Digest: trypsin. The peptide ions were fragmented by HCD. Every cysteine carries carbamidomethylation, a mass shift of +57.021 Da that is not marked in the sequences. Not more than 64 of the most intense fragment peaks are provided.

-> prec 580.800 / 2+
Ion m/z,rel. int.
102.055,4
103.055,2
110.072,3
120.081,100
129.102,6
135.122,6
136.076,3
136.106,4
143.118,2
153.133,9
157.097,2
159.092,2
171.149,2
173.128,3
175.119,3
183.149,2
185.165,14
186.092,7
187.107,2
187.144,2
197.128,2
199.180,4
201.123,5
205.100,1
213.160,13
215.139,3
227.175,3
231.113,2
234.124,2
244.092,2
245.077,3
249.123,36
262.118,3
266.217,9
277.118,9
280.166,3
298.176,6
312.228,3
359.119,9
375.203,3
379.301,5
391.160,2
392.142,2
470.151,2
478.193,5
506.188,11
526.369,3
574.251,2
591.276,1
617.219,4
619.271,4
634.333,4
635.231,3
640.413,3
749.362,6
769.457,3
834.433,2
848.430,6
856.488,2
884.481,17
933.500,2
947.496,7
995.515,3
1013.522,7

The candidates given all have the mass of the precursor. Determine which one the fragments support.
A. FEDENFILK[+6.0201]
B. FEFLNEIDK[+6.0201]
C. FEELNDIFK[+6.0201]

A = FEDENFILK[+6.0201].

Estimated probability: 99%
Assignments: imm E 102.055 | imm F 120.081 | y1-H2O 135.122 | y1-NH3 136.106 | y1 153.133 | internal IL-CO 199.180 | internal IL 227.175 | internal NF-CO 234.124 | internal EN 244.092 | internal ED 245.077 | a2 249.123 | internal NF 262.118 | y2 266.217 | b2 277.118 | internal DEN 359.119 | internal NFI 375.203 | y3 379.301 | internal ENF 391.160 | b3 392.142 | internal DENF 506.188 | y4 526.369 | b5-H2O 617.219 | b5 635.231 | y5 640.413 | y6 769.457 | y7 884.481 | y8-H2O 995.515 | y8 1013.522